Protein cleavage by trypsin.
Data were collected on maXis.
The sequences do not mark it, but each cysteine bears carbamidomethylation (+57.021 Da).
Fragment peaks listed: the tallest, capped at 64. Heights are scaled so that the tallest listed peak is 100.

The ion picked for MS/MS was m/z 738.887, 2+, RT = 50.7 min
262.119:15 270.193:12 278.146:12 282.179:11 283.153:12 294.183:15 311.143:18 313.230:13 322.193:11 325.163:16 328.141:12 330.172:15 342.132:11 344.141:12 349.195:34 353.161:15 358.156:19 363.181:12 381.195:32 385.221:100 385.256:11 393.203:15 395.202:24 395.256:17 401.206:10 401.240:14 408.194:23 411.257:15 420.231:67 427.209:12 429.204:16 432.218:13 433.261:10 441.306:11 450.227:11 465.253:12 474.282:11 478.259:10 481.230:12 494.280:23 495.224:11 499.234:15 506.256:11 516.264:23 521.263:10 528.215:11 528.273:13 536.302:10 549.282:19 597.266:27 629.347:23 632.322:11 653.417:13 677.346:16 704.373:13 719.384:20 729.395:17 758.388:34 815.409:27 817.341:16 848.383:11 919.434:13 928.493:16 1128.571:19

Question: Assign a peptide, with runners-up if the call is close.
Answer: RIDMIEGLEAMAK, 99%

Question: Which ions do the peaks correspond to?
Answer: 349.195: y3, 420.231: y4, 719.384: y7, 270.193: b2, 385.221: b3, 516.264: b4, 629.347: b5, 758.388: b6, 815.409: b7, 928.493: b8, 1128.571: b10, 499.234: b4-NH3

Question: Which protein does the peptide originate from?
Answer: Lysine--tRNA ligase (LOC123452731, A0A8I6YKZ9), residues 424 to 436.